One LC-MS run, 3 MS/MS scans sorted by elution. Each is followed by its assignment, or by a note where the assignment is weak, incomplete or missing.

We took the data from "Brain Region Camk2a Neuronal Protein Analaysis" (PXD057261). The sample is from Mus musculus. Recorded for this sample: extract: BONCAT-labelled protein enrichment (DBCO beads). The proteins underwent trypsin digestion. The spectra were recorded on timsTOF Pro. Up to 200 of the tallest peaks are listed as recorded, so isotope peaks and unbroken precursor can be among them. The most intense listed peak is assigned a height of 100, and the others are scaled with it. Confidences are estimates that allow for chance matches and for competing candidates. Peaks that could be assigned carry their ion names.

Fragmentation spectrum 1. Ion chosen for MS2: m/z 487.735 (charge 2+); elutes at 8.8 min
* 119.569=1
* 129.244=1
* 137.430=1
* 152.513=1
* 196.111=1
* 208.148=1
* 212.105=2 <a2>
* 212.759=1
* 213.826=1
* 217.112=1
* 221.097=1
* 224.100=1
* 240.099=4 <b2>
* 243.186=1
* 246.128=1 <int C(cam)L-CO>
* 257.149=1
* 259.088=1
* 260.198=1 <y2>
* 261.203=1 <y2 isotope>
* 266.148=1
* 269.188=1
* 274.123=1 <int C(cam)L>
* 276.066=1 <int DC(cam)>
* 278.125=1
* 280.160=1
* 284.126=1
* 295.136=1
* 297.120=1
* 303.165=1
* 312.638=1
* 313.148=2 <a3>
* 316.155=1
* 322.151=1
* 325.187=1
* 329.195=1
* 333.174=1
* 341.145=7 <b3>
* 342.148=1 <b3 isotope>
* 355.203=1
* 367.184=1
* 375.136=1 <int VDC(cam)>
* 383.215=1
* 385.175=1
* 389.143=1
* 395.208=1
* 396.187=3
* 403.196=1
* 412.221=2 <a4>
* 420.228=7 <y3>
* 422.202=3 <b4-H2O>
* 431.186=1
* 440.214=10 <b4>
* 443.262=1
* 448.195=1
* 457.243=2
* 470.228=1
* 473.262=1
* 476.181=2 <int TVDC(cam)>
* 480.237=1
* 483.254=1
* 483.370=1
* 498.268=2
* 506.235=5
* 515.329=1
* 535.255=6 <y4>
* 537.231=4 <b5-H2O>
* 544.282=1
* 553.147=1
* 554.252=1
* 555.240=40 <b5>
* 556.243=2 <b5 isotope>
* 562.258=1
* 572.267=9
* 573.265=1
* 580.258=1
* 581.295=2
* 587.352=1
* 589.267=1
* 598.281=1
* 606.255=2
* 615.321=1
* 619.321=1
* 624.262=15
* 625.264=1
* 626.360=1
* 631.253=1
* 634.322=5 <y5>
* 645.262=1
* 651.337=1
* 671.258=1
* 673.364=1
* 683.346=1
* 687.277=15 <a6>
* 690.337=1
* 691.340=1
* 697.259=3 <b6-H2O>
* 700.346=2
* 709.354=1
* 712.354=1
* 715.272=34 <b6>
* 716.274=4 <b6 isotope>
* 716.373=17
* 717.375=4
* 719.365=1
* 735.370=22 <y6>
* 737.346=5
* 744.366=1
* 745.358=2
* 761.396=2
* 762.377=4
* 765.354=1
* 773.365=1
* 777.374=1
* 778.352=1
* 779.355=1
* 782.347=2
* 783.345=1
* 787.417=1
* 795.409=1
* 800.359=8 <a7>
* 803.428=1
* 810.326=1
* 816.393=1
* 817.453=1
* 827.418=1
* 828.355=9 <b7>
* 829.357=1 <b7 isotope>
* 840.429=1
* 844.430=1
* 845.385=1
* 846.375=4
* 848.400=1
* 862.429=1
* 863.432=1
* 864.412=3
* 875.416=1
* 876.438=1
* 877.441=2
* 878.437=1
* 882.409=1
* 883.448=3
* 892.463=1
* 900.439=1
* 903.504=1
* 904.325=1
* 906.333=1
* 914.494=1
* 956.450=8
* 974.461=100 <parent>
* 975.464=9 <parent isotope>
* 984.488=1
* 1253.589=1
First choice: QE(-h2o)TVDC(cam)LK - more likely than not

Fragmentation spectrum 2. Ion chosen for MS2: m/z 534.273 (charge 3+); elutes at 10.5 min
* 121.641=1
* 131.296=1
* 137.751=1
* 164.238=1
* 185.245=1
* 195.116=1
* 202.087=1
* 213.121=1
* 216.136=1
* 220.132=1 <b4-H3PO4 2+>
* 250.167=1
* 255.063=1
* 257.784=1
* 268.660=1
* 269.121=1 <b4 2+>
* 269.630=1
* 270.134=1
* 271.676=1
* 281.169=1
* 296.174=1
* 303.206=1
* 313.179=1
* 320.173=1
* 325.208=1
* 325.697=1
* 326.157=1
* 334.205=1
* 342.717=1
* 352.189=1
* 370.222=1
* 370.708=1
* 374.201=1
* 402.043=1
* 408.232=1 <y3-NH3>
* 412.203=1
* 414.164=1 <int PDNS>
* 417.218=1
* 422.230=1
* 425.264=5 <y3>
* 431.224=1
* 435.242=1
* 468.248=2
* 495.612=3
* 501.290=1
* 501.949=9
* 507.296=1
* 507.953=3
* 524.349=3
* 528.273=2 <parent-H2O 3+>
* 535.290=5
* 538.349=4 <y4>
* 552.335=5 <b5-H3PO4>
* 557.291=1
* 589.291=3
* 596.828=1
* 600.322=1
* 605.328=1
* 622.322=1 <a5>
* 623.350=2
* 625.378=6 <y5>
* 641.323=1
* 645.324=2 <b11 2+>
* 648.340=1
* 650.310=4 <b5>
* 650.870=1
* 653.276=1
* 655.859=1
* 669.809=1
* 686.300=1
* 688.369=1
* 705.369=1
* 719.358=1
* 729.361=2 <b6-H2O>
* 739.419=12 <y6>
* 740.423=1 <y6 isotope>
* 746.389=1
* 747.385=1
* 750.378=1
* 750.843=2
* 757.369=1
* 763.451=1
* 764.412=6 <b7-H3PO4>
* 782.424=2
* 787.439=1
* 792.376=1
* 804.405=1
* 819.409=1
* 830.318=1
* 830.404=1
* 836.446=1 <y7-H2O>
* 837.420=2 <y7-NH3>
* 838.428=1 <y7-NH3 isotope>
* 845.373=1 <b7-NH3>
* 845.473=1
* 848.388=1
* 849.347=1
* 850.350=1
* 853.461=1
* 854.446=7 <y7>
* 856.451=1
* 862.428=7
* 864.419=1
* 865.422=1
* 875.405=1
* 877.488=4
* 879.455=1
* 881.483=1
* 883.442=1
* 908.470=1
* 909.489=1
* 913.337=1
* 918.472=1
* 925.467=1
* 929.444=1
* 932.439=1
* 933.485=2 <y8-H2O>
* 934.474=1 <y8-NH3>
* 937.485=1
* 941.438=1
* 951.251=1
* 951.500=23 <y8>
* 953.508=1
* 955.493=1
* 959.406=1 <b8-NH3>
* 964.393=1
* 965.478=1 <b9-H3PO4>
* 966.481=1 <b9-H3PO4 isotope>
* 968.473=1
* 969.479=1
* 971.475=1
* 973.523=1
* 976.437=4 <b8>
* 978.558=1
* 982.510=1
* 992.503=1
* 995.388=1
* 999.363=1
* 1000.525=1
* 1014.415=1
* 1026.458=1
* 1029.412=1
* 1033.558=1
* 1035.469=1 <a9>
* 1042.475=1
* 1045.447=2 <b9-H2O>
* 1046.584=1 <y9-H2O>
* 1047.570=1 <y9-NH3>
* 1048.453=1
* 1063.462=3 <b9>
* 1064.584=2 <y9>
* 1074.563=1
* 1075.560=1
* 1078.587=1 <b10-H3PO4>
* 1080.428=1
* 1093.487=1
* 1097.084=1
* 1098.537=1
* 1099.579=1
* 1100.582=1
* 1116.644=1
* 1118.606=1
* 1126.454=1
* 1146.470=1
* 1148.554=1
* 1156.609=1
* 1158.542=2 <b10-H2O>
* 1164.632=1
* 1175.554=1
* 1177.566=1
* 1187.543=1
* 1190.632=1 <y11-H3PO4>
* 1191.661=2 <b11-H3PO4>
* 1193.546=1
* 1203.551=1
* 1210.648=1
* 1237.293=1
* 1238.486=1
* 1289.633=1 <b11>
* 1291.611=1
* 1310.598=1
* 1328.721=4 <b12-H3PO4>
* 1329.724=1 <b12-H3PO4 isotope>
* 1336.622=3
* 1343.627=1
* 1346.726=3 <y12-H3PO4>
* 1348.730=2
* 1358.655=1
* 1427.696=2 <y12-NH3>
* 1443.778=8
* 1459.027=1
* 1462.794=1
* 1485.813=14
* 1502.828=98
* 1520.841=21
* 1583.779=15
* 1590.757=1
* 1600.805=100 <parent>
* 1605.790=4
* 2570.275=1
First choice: RRGS(ph)LPDNSILHR - highly likely
Calculated mass: 1599.7995 Da; Residues the ladder does not order: R1-S4, H12-R13

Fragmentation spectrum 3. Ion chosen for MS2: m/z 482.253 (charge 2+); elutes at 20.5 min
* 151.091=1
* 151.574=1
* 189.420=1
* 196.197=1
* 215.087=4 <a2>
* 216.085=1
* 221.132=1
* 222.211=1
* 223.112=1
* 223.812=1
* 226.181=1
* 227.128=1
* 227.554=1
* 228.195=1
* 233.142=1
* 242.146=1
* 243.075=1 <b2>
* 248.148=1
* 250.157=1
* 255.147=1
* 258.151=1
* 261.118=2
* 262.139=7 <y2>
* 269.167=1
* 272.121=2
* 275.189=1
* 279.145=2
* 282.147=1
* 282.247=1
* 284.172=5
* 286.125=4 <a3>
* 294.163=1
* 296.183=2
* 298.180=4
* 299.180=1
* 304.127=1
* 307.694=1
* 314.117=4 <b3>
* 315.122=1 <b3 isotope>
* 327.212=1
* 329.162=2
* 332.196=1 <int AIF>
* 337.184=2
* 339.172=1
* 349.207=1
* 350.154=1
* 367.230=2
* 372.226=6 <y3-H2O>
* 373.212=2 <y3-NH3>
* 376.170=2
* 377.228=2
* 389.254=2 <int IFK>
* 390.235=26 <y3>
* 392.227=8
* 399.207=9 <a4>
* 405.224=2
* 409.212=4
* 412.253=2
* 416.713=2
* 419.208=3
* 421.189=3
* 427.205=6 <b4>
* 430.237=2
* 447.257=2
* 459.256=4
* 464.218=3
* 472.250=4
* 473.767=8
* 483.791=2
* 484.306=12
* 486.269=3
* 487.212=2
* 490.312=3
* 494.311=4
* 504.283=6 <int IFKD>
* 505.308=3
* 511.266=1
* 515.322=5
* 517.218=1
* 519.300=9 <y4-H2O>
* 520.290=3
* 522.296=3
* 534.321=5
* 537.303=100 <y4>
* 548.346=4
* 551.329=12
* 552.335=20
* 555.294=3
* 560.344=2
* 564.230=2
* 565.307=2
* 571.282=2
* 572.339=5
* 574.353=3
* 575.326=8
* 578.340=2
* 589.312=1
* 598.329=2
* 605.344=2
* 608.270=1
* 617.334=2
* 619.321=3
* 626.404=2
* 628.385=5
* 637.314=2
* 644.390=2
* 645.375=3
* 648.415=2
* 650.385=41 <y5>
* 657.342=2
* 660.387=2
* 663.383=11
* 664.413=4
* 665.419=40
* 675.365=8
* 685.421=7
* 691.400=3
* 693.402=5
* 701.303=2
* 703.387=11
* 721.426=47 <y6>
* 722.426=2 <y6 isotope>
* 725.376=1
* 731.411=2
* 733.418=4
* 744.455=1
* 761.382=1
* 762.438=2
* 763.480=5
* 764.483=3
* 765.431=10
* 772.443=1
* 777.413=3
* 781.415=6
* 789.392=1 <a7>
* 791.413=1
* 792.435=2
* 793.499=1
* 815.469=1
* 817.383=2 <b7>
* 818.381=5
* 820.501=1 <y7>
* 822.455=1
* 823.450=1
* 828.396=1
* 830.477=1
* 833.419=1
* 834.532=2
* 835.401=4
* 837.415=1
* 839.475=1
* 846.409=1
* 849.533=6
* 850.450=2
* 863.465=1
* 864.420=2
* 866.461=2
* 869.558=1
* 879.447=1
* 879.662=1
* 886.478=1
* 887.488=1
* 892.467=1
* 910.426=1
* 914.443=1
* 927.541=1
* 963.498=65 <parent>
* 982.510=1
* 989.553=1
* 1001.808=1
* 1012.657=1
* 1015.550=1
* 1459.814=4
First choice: C(pyrocam)VAIFKDK - more likely than not